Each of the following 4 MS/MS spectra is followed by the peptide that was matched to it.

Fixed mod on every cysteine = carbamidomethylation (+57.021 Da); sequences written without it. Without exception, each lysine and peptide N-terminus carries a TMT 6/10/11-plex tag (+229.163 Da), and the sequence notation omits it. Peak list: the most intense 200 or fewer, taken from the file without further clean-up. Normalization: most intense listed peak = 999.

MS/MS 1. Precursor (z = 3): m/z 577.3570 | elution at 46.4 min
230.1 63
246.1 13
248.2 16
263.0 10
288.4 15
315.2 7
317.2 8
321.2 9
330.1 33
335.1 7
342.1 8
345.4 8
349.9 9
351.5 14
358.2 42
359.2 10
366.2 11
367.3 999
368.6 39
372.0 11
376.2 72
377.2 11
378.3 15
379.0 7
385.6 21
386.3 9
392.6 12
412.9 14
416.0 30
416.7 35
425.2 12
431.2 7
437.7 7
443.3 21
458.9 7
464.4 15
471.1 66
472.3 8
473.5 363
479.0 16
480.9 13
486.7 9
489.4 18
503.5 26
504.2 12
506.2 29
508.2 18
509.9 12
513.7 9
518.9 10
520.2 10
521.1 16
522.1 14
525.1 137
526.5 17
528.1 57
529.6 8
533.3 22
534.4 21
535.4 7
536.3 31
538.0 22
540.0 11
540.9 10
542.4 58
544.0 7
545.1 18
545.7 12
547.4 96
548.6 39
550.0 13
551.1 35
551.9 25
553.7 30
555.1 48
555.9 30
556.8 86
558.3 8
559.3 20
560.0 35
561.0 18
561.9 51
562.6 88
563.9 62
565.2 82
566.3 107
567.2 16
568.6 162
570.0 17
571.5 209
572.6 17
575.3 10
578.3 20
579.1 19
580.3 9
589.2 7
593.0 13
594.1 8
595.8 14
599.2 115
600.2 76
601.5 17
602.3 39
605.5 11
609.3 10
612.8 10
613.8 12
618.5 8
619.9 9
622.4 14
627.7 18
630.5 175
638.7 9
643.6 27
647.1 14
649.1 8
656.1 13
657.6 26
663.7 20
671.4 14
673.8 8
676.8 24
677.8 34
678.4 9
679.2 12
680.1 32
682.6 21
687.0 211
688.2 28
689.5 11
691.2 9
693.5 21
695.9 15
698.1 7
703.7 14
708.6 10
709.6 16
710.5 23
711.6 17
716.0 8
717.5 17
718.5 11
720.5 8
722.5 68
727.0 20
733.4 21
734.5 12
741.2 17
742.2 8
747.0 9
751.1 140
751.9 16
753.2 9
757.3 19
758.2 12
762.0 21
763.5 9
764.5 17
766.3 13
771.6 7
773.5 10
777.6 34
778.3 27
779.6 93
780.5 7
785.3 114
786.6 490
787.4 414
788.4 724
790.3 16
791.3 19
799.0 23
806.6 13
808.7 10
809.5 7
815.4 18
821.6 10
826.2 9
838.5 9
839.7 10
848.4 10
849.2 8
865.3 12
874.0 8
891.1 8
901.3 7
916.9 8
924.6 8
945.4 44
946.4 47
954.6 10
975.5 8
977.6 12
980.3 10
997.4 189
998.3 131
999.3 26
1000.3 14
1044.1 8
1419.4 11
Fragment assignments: 376.2 (y1), 733.4 (y2), 367.3 (y2^2), 473.5 (y4^2), 566.3 (y5^2), 630.5 (y7^2), 687.0 (y8^2), 722.5 (y9^2), 471.1 (b3), 528.1 (b4), 599.2 (b5), 785.3 (b6), 997.4 (b8), 330.1 (a2), 571.5 (precursor-H2O^3), 377.2 (y1 13C), 472.3 (b3 13C), 734.5 (y2 13C), 998.3 (b8 13C)
Possible identities:
  GAIGAWPDKK	firm, 99%
Precursor error: -0.2 ppm; Cleavages seen: 8 of 9; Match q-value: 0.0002

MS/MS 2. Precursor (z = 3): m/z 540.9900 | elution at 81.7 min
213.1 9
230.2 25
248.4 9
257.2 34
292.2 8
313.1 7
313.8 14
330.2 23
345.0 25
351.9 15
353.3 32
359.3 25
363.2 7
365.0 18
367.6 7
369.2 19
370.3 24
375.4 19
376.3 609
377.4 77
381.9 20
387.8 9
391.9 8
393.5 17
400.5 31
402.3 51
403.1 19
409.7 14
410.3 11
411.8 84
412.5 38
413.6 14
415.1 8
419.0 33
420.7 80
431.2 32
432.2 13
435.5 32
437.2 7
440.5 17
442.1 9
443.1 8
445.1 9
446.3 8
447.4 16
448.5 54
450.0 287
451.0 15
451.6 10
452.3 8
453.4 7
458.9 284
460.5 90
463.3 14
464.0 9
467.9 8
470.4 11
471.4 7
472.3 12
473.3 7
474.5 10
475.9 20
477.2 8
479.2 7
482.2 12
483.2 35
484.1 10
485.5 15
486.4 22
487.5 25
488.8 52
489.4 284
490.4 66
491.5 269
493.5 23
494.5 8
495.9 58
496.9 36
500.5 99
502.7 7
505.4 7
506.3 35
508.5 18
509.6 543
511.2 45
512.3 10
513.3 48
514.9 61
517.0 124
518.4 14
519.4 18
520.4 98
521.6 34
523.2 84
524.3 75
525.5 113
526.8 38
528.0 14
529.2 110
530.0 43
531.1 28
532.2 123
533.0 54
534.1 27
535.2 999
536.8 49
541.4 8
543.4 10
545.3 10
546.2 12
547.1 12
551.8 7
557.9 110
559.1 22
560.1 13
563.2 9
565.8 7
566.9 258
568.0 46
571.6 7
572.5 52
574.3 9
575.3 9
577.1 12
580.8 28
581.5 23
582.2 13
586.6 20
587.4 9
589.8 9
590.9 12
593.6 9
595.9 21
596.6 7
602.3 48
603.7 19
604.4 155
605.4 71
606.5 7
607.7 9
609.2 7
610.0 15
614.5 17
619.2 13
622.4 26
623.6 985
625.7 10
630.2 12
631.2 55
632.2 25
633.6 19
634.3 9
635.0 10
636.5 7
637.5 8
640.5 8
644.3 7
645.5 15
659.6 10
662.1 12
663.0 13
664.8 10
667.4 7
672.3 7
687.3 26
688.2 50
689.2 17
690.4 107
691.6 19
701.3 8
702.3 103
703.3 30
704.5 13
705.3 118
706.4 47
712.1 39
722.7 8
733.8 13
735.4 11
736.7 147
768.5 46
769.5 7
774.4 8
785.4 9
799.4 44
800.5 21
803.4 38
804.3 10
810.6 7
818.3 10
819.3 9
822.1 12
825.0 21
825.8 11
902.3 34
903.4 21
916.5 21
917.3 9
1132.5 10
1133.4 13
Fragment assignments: 376.3 (y1), 489.4 (y2), 604.4 (y3), 705.3 (y4), 460.5 (y6^2), 602.3 (y9^2), 702.3 (b5), 803.4 (b6), 916.5 (b7), 458.9 (b7^2), 509.6 (b8^2), 566.9 (b9^2), 623.6 (b10^2), 450.0 (b7-H2O^2), 500.5 (b8-H2O^2), 557.9 (b9-H2O^2), 529.2 (b3-NH3 or y8-H2O^2), 535.2 (precursor-H2O^3), 377.4 (y1 13C), 490.4 (y2 13C), 605.4 (y3 13C), 703.3 (b5 13C), 706.4 (y4 13C), 804.3 (b6 13C), 917.3 (b7 13C)
Possible identities:
  STQGVTLTDLK	firm, 99%
Precursor error: -1.1 ppm; Cleavages seen: 7 of 10; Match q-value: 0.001

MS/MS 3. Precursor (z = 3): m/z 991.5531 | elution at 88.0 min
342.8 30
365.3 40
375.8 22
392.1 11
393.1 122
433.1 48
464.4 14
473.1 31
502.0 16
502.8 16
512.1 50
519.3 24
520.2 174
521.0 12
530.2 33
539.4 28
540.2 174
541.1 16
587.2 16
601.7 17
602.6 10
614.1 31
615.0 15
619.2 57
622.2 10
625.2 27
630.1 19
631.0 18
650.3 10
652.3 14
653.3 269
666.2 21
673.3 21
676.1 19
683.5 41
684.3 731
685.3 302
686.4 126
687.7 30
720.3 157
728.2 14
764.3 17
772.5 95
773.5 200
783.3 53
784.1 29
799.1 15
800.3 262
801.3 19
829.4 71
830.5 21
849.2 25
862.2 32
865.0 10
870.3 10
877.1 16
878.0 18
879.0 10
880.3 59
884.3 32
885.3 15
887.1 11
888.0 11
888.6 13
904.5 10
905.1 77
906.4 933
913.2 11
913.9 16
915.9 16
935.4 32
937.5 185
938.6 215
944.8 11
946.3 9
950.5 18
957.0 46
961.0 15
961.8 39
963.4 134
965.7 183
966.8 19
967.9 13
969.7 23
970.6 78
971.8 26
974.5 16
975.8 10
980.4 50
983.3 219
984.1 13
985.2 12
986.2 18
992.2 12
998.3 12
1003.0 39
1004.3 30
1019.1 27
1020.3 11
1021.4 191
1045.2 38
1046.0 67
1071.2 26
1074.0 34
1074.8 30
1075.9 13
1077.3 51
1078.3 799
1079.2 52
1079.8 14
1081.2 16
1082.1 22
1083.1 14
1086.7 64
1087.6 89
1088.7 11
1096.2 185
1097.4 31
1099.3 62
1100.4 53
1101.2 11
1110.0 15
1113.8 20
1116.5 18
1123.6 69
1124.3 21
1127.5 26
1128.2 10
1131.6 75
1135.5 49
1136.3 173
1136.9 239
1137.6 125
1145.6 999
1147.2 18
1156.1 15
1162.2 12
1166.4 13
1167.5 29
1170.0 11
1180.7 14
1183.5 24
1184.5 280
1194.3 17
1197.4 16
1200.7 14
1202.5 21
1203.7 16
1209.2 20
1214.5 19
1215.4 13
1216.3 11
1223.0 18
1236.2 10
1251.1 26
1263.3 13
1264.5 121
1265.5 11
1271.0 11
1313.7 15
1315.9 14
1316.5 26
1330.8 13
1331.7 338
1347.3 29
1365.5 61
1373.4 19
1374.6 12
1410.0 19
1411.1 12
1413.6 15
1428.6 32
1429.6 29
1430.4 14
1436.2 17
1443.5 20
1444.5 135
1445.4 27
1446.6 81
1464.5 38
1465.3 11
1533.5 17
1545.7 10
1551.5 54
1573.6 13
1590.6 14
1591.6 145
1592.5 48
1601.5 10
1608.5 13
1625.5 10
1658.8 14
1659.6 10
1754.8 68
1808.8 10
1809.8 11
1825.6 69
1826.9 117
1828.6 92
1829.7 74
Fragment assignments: 530.2 (y3), 684.3 (y5), 772.5 (y13^2), 1123.6 (y20^2), 829.4 (b13^2), 937.5 (b15^2), 1045.2 (b17^2), 1136.3 (b19-H2O^2), 1184.5 (b20-H2O^2 or b8-H2O), 685.3 (y5 13C)
Possible identities:
  LRDLLYAQGLGDITDTNTVPGGPK	firm, 99%
Precursor error: -0.3 ppm; Cleavages seen: 7 of 23; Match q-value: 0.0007

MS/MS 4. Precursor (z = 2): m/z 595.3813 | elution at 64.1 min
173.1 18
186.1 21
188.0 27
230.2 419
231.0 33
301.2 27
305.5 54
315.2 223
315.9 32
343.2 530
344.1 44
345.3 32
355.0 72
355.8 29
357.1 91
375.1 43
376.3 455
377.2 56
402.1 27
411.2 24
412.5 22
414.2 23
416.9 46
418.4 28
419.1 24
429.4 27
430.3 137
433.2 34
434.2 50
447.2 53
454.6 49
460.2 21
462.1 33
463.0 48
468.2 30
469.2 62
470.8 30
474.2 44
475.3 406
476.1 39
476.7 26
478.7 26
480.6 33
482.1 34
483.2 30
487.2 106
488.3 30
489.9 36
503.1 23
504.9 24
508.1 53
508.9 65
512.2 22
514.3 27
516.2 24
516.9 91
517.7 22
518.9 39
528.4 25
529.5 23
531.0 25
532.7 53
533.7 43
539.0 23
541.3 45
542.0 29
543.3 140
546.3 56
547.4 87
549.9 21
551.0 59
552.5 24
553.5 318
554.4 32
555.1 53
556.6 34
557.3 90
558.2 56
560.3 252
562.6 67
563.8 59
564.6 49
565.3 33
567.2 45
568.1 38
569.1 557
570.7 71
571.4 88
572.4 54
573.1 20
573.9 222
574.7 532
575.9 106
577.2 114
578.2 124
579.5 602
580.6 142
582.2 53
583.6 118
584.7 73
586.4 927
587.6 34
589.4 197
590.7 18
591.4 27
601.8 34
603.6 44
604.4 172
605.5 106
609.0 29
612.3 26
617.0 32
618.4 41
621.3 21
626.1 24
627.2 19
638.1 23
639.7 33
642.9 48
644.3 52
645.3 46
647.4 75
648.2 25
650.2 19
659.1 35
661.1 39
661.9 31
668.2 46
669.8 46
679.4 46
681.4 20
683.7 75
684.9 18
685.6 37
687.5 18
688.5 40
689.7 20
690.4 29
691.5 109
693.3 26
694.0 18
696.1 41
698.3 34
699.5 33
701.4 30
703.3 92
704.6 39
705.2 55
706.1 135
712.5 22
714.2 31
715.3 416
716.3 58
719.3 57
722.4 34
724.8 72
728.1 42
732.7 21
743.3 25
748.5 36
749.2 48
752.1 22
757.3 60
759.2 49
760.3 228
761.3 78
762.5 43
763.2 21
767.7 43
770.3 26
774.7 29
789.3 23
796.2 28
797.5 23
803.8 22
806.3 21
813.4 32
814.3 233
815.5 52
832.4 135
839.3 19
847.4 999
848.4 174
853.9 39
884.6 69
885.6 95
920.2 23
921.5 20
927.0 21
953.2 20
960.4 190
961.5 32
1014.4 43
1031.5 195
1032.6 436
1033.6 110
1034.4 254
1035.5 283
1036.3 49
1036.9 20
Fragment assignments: 376.3 (y1), 475.3 (y2), 604.4 (y3), 703.3 (y4), 760.3 (y5), 847.4 (y6), 343.2 (b1), 430.3 (b2), 487.2 (b3), 715.3 (b5), 814.3 (b6), 315.2 (a1), 586.4 (precursor-H2O^2), 377.2 (y1 13C), 476.1 (y2 13C), 488.3 (b3 13C), 716.3 (b5 13C), 761.3 (y5 13C), 848.4 (y6 13C)
Possible identities:
  ISGVEVK	firm, 99%
Precursor error: -0.3 ppm; Cleavages seen: 6 of 6; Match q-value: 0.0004

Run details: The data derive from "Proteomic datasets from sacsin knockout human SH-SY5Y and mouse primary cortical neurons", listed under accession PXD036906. The analysed material came from Mus musculus. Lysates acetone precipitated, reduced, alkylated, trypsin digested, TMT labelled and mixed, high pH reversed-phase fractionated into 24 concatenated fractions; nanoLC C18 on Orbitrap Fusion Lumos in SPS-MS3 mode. Digested with trypsin. The fragmentation method was CID. Fragments were measured at unit resolution, so match them within 0.5 m/z.